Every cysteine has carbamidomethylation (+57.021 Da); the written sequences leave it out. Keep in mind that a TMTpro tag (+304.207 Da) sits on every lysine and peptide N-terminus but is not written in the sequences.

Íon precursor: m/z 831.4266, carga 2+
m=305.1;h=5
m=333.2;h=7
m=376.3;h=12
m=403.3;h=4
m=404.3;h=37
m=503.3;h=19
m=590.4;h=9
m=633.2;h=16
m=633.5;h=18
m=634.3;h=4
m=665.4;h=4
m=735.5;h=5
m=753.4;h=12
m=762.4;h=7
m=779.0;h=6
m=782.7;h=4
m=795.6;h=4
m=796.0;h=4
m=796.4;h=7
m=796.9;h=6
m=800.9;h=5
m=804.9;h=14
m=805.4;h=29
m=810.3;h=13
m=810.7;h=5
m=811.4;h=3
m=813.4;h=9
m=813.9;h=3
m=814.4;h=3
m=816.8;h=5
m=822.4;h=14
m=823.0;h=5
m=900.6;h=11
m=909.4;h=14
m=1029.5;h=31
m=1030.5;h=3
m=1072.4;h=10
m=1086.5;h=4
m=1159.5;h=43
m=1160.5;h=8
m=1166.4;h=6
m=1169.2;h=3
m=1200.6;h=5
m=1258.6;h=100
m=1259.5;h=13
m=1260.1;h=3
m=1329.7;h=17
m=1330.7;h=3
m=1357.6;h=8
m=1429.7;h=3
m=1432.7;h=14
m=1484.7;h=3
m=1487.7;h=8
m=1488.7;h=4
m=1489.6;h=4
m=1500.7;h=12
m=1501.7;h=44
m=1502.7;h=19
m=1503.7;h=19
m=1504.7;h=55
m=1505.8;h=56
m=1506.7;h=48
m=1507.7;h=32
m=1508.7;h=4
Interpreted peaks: y3 +SAR = 333.2, y6 +GNE = 633.2, y7 +E = 762.4, y8 +F = 909.4, y9 +Y = 1072.4, y10 +S = 1159.5, y11 +V = 1258.6, b1 +V = 404.3, b2 +V = 503.3, b3 +S = 590.4, b4 +Y = 753.4, b5 +F = 900.6, b6 +E = 1029.5, b7 +G = 1086.5, b8 +N = 1200.6, b9 +E = 1329.7, b11 +SA = 1487.7, b4-H2O = 735.5, a1 = 376.3, precursor-H2O++ = 822.4, b6 isotope = 1030.5, y10 isotope = 1160.5, y11 isotope = 1259.5, b9 isotope = 1330.7, b11 isotope = 1488.7
Best hit: VVSYFEGNESAR (99%)
Molecular formula: C67[13C]7H113N17[15N]2O24
Monoisotopic mass: 1660.8381 Da
Mass error: +0.3 ppm
Intensity explained: 46%
Backbone bonds with an ion: 10 of 11
Source protein: Ribosomal RNA small subunit methyltransferase I (rsmI, A0A291Q9S1)
Location: 61-72
Measured neutral mass: 1660.839 Da
Stretches of unproven order: S10-A11

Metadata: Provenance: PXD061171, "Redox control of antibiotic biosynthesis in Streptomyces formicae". Sampled organism(s): Streptomyces formicae. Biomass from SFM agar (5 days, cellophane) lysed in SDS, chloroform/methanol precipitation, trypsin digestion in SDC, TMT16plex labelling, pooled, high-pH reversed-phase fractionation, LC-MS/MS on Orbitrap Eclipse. Sample details: material: whole-cell biomass; medium: SFM agar; time: 5 days growth. Proteins were cut into peptides with trypsin. Fragmentation was carried out by CID, with Orbitrap Eclipse as the instrument. Expect fragment mass errors of up to 0.5 m/z.